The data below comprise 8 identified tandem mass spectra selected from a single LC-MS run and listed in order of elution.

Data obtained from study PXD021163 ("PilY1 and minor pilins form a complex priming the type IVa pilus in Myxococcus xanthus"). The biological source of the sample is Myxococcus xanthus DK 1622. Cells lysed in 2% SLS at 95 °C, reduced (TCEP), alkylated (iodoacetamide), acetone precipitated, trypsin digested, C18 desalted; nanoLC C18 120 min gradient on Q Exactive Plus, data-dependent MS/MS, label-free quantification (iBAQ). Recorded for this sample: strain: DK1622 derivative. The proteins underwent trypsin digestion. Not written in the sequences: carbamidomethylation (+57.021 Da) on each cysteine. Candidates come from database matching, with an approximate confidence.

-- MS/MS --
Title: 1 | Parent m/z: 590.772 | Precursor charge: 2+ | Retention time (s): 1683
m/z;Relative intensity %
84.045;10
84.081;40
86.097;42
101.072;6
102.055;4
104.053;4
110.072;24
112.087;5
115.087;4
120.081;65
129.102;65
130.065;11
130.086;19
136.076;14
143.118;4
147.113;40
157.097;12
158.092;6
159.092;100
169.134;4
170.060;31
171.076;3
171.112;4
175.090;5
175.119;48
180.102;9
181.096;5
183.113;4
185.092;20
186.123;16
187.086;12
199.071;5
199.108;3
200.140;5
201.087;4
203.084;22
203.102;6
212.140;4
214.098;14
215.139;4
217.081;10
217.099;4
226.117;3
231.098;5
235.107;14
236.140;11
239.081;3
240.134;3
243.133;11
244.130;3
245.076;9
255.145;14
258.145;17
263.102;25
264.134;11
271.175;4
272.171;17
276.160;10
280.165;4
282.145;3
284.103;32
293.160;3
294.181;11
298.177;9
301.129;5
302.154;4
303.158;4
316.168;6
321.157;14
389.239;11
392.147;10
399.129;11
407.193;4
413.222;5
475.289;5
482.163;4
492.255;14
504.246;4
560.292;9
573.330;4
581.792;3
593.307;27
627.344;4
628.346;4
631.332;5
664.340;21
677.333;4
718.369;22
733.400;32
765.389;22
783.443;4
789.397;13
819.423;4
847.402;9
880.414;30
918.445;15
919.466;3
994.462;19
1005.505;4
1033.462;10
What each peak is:
ion	m/z
W immonium	159.092
y1	175.119
b2-NH3	284.103
y8	880.414
y5	593.307
y7	765.389
y6	664.340
y9	994.462
y2	272.171
y2-NH3	255.145
Y immonium	136.076
y4	492.255
b3-NH3	399.129
y1-NH3	158.092
R-NH3 immonium	112.087
b2	301.129
Best candidate: WNDTATGYPR (99%)
Modified residues: none; Theoretical neutral mass: 1179.5309 Da; Bonds covered: 8 of 9

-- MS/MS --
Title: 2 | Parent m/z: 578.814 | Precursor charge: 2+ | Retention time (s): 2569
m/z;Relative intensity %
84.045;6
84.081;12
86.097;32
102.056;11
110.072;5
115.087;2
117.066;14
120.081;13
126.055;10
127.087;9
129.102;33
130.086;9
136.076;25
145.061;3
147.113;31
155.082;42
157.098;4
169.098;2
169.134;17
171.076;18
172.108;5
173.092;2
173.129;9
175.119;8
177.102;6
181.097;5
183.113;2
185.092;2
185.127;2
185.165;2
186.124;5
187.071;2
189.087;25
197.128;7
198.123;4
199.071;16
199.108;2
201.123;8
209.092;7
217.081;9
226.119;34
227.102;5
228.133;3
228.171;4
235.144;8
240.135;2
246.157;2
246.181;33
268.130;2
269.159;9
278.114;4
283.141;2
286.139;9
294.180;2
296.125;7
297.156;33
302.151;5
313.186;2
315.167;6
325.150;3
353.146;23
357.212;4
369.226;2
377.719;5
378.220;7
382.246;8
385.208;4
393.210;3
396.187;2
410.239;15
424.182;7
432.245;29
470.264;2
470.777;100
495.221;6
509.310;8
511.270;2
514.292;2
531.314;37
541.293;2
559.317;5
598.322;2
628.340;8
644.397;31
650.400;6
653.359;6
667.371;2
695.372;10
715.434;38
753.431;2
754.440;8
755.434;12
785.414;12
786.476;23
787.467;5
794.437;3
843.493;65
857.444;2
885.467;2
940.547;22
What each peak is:
ion	m/z
y10++	470.777
y9	843.493
internal PG	155.082
y7	715.434
y5	531.314
internal PGA	226.119
internal PGAA	297.156
y2	246.181
y1-H2O	129.102
L/I immonium	86.097
y6	644.397
y1	147.113
y4	432.245
a2	189.087
y8	786.476
b4-H2O	353.146
y10	940.547
b2-H2O	199.071
internal PGAAI	410.239
K-NH3 immonium	84.081
a1	102.056
y1-NH3	130.086
internal PG-CO	127.087
b2	217.081
a3	286.139
internal PGAAIV	509.310
b3-H2O	296.125
b5-H2O	424.182
E-H2O immonium	84.045
b6-H2O	495.221
internal VG	157.098
internal VGEV	385.208
y3-H2O	357.212
y2-H2O	228.171
internal GE	187.071
internal GAAI	313.186
internal SP	185.092
y11++	514.292
internal AI	185.127
Best candidate: ESPGAAIVGEVK (99%)
Modified residues: none; Theoretical neutral mass: 1155.6136 Da; Bonds covered: 10 of 11

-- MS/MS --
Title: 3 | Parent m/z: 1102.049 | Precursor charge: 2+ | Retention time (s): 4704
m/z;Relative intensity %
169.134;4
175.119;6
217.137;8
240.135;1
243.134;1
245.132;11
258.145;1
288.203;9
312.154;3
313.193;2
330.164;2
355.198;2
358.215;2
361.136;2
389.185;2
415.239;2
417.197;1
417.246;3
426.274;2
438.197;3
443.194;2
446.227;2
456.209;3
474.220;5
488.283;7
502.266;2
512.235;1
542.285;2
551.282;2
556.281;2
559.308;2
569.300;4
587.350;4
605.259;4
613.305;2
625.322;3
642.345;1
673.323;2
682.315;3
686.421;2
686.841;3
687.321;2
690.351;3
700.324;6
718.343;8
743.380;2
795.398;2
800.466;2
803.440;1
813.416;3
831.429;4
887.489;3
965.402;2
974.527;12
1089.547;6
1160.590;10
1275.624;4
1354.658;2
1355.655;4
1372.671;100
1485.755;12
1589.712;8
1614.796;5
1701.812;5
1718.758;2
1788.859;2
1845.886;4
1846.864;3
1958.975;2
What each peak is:
ion	m/z
y13	1372.671
y14	1485.755
y9	974.527
b2	245.132
y11	1160.590
y2	288.203
a2	217.137
b7	718.343
y4	488.283
y1	175.119
y10	1089.547
y16	1701.812
y15	1614.796
y5	587.350
y12	1275.624
y13-NH3	1355.655
y18	1845.886
b8	831.429
internal SEL-H2O	312.154
b8-H2O	813.416
y13++	686.841
y3	417.246
a7	690.351
y8	887.489
y17	1788.859
internal SEL	330.164
y13-H2O	1354.658
b4	415.239
internal GSSE	361.136
b3	358.215
internal MLGS	389.185
b5	502.266
y14++	743.380
y19	1958.975
y6	686.421
y7	800.466
internal LGS	258.145
internal LGS-H2O	240.135
internal EL	243.134
internal SSEL	417.197
Best candidate: LMLGSSELPDADSSNVVAEIR (99%)
Modified residues: none; Theoretical neutral mass: 2202.0838 Da; Bonds covered: 19 of 20

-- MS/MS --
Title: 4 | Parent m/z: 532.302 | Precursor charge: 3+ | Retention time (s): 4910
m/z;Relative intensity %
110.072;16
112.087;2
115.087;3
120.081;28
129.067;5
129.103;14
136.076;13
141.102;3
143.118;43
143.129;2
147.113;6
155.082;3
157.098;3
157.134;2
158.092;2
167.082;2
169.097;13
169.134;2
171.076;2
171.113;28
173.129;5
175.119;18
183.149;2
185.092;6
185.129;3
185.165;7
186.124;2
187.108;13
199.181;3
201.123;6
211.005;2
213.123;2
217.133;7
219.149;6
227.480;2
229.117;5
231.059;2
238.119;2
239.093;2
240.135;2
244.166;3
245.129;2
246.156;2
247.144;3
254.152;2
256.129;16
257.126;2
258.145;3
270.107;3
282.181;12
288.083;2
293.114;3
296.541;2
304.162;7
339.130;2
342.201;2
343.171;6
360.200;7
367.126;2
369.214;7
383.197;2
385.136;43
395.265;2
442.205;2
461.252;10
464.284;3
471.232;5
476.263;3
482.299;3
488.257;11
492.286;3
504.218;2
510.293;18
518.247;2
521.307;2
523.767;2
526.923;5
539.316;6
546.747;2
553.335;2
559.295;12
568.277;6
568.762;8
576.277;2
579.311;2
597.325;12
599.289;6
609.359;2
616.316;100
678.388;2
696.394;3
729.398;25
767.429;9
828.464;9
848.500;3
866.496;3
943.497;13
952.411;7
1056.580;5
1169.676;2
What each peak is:
ion	m/z
y6	616.316
a2	143.118
b2	171.113
y7	729.398
internal PALLD	510.293
y1	175.119
internal SPA	256.129
y9	943.497
internal VS	187.108
internal PA	169.097
internal PAL	282.181
y5	559.295
y4	488.257
y8	828.464
b8	767.429
y3	360.200
internal SPAL	369.214
y3-NH3	343.171
y6-NH3	599.289
b6	539.316
internal SP	185.092
internal LD-CO	201.123
y4-NH3	471.232
y10	1056.580
internal LD	229.117
internal GA	129.067
b9	866.496
internal PA-CO	141.102
internal SP-CO	157.098
internal AL	185.129
b3	258.145
internal AL-CO	157.134
y2	246.156
internal PALL	395.265
internal PALLDV	609.359
y1-NH3	158.092
y11	1169.676
internal SPA-H2O	238.119
internal LLD	342.201
internal SP-H2O	167.082
internal GAQ	257.126
R-NH3 immonium	112.087
b6-H2O	521.307
b3-H2O	240.135
Best candidate: AVSPALLDVLGAQNAR (99%)
Modified residues: none; Theoretical neutral mass: 1593.8839 Da; Bonds covered: 13 of 15

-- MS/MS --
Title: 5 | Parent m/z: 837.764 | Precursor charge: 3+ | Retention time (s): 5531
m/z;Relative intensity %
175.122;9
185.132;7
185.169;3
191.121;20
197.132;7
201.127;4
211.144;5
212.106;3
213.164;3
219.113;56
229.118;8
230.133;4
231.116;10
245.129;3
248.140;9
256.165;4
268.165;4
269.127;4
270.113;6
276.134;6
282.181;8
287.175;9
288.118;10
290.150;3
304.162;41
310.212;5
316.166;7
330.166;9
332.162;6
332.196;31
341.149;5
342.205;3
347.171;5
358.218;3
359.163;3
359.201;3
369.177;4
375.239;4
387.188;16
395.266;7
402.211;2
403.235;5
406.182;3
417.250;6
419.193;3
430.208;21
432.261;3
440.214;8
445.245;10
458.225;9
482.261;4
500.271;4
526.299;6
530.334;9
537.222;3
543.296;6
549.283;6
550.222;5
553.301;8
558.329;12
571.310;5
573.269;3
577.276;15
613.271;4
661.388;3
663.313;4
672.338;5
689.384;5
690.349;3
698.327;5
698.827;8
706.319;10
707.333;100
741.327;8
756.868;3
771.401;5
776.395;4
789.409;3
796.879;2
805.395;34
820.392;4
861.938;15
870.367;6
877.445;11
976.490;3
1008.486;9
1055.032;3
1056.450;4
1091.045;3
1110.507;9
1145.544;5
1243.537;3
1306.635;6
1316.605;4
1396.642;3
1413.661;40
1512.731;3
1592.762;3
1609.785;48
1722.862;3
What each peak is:
ion	m/z
y12++	707.333
b2	219.113
y14	1609.785
y2	304.162
y12	1413.661
y14++	805.395
b3	332.196
internal GTEV	387.188
y15++	861.938
y7	877.445
internal GTE	288.118
y8	1008.486
internal TEV	330.166
y12-NH3++	698.827
internal EV	229.118
y5++	332.162
b6-H2O	543.296
y12-H2O++	698.327
b4	403.235
y9	1145.544
internal IP	211.144
b7-H2O	672.338
b8-H2O	771.401
internal VIP	310.212
y6	776.395
y5	663.313
internal ALA	256.165
y11	1316.605
a4	375.239
internal PGN	269.127
y13++	756.868
y19++	1055.032
internal PGNHM	537.222
b8	789.409
y3	419.193
internal PGNH	406.182
y13	1512.731
b7	690.349
y12-NH3	1396.642
internal LIM	358.218
internal EVI	342.205
y14-NH3	1592.762
y15	1722.862
y14-NH3++	796.879
Best candidate: FALAGTEVIPVPGNHMTLIMDER (99%)
Modified residues: none; Theoretical neutral mass: 2510.2662 Da; Bonds covered: 16 of 22
Probable second peptide in the scan: QFPAVSLVTTGTHDTDTMAEWWEGAGDHER (4+), giving b2 276.134, y5 613.271, y7 741.327, y8 870.367, y9 1056.450

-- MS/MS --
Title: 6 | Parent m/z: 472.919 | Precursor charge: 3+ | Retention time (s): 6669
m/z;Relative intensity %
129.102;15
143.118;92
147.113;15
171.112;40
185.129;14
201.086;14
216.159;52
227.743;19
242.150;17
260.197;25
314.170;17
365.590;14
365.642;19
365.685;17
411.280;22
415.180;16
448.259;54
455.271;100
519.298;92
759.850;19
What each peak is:
ion	m/z
y5	519.298
a2	143.118
y4	448.259
b2	171.112
y2	260.197
internal LAE	314.170
b3	242.150
internal LADD	415.180
y1-H2O	129.102
y1	147.113
internal AE	201.086
internal LA	185.129
Best candidate: GLAELADDIAGMIK (90%)
Modified residues: none; Theoretical neutral mass: 1415.7330 Da; Bonds covered: 6 of 13

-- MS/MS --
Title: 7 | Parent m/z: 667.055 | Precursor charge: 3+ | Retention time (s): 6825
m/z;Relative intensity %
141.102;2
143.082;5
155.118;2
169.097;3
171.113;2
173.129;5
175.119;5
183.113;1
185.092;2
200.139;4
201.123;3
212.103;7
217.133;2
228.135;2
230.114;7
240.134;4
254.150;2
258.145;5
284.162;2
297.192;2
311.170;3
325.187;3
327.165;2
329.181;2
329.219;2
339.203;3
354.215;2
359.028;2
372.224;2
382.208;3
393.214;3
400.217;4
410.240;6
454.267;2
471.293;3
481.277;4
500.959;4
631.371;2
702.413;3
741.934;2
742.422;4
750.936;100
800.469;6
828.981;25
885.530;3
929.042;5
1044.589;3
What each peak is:
ion	m/z
y15++	750.936
y17++	828.981
b3	230.114
b3-H2O	212.103
y16++	800.469
b2	143.082
internal SLG	258.145
y1	175.119
y19++	929.042
internal SL-CO	173.129
b6-H2O	481.277
internal PAA	240.134
b5	400.217
y15-NH3++	742.422
y18++	885.530
b5-H2O	382.208
internal SL	201.123
y14++	702.413
internal VPAA	339.203
y10-NH3	1044.589
b4-H2O	325.187
internal PA	169.097
internal PA-CO	141.102
y15-H2O++	741.934
y12++	631.371
internal ASLG	329.181
internal LG	171.113
internal PAAS	327.165
internal GVP	254.150
a5	372.224
internal SL-H2O	183.113
Best candidate: AASLGVPAASLGATLRAFLGR (90%)
Modified residues: none; Theoretical neutral mass: 1998.1374 Da; Bonds covered: 8 of 20

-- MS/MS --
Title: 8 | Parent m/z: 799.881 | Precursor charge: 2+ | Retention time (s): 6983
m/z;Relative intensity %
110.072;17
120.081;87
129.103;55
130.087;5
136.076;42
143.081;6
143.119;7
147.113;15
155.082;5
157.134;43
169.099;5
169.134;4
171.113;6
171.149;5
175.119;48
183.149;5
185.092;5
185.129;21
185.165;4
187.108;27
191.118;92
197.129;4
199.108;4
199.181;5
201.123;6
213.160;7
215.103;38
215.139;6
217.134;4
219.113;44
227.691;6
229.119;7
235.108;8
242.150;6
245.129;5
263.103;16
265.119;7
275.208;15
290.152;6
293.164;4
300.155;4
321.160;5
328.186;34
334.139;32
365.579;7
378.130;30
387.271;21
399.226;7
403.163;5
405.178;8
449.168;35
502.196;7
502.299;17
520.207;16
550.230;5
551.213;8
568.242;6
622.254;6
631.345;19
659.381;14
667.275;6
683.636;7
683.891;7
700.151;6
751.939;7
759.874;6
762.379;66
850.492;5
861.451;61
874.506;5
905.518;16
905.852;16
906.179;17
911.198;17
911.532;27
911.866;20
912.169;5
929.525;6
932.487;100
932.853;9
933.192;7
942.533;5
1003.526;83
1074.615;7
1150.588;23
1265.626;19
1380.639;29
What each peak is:
ion	m/z
y8	932.487
a2	191.118
F immonium	120.081
y9	1003.526
y6	762.379
y7	861.451
y1	175.119
b2	219.113
b4	449.168
internal DLV	328.186
b3	334.139
internal FDD	378.130
y12	1380.639
y10	1150.588
y3	387.271
y11	1265.626
y5	631.345
y4	502.299
internal FD	263.103
internal FD-CO	235.108
internal DFAA	405.178
internal LV	213.160
internal AV-CO	143.119
internal DL	229.119
internal FAA	290.152
b6	667.275
internal DL-CO	201.123
internal AV	171.113
internal AAV	242.150
internal AA	143.081
internal LV-CO	185.165
Best candidate: AFDDFAAVMEDLVR (99%)
Modified residues: none; Theoretical neutral mass: 1597.7446 Da; Bonds covered: 11 of 13